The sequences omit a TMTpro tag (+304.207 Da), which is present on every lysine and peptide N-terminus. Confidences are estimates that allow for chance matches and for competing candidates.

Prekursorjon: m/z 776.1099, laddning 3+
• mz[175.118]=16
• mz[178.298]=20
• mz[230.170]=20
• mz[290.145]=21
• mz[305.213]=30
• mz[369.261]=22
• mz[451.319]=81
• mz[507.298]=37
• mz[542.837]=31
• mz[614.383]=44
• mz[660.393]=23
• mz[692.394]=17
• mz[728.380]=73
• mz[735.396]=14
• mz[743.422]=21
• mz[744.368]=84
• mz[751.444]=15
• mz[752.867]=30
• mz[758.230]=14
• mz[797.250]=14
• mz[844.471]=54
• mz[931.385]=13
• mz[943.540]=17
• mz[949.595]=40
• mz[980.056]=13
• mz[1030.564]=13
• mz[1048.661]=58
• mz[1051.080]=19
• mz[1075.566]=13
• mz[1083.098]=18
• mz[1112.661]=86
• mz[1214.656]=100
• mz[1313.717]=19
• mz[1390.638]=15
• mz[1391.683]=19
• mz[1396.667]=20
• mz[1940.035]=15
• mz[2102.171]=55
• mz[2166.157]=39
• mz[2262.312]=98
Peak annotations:
ion	m/z
y1	451.319
y2	614.383
y3	743.422
y4	844.471
y5	943.540
y6	1030.564
y8	1214.656
y9	1313.717
b1++	369.261
b3++	507.298
b4	1112.661
b7++	692.394
b3-CH4SO	949.595
b4-CH4SO	1048.661
intact tag	305.213
Candidate peptides:
1. KM(ox)EVPSSVTEYK - 0.99
Modified residues: oxidation on M2
Elemental formula: C85[13C]21H175N17[15N]6O31S
Theoretical neutral mass: 2325.3072 Da
Bond coverage: 9 of 11
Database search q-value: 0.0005
Taxon: Mus musculus
Neutral mass: 2325.308 Da
Peptide ends: one end was not made by the enzyme

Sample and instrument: Origin (species): Mus musculus. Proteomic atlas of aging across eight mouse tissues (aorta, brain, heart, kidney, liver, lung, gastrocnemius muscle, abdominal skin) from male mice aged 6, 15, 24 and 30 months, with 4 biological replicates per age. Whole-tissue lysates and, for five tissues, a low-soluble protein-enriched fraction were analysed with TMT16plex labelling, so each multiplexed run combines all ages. The proteins were cleaved with trypsin. Measured on Orbitrap Fusion Lumos.